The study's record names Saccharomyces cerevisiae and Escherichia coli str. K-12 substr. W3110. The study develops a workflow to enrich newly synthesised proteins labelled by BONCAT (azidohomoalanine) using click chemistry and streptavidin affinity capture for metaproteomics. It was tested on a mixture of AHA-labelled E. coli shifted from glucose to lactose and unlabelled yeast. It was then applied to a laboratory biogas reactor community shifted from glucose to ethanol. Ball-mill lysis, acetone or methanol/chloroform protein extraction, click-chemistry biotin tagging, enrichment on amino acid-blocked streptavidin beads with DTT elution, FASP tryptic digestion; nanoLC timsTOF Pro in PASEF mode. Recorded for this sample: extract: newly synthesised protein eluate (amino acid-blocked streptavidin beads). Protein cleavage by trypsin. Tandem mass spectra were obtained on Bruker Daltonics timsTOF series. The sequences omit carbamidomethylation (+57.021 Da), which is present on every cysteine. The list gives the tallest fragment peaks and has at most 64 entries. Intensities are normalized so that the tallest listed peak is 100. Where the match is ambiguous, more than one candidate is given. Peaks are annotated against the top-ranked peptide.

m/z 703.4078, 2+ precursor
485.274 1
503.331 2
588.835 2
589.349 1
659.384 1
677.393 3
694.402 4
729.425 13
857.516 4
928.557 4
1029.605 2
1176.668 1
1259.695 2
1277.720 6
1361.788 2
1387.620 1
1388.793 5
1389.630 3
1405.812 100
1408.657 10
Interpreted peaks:
1405.812: prec+
729.425: y6+
1277.720: y11+
928.557: y8+
857.516: y7+
694.402: prec-H2O++
677.393: b6+
588.835: y10++
503.331: y4+
1259.695: y11-H2O+
1029.605: y9+
1176.668: y10+
659.384: b6-H2O+
Potential peptides:
#1 KTFTAKPETVKR, probability 99%
Molecular formula: C63H108N18O18; Calculated mass: 1404.8089 Da; Source protein: Large ribosomal subunit protein uL13 (rplM, P0AA12); Protein positions: 2-13; Species: Escherichia coli; Neutral mass: 1404.801 Da; Order taken from the database: P7-E8, T9-R12